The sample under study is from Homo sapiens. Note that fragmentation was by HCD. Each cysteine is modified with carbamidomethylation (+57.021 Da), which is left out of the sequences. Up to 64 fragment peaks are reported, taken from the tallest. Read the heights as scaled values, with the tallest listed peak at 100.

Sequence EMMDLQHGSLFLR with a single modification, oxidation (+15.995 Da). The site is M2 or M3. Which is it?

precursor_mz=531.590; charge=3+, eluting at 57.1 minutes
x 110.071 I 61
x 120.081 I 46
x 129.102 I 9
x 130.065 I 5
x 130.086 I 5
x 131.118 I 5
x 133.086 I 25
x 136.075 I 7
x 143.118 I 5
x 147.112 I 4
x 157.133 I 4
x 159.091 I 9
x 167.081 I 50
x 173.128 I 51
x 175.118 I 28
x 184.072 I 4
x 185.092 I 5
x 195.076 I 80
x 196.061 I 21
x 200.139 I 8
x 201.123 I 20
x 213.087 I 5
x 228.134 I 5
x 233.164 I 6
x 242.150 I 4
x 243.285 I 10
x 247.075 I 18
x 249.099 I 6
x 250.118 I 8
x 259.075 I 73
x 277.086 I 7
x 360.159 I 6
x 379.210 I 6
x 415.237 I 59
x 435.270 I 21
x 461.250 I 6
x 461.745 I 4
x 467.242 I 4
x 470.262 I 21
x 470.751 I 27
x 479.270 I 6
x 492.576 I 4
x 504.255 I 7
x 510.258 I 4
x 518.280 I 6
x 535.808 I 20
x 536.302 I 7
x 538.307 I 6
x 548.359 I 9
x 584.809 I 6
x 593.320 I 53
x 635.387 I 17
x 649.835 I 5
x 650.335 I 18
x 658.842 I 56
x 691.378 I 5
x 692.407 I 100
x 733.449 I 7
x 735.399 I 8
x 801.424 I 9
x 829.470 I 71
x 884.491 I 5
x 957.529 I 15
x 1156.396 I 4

It is on M2, making the peptide EM[Oxidation]MDLQHGSLFLR. For b2 at 277.086 and y11++ at 658.842, M2 gives a match and placement on M3 gives none.

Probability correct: 0.99
Peaks accounted for: 175.12 y1 | 435.27 y3 | 548.36 y4 | 635.39 y5 | 692.41 y6 | 829.47 y7 | 415.24 y7++ | 957.53 y8 | 479.27 y8++ | 535.81 y9++ | 593.32 y10++ | 658.84 y11++ | 277.09 b2 | 470.26 y8-H2O++ | 470.75 y8-NH3++ | 584.81 y10-NH3++ | 649.84 y11-H2O++ | 650.34 y11-NH3++ | 213.09 b2-CH4SO | 259.08 b2-H2O | 510.26 parent-CH4SO+++ | 173.13 SL-CO internal | 201.12 SL internal | 242.15 LQ internal | 247.08 MD internal | 360.16 MDL internal | 379.21 LQH internal | 110.07 imm. H | 120.08 imm. F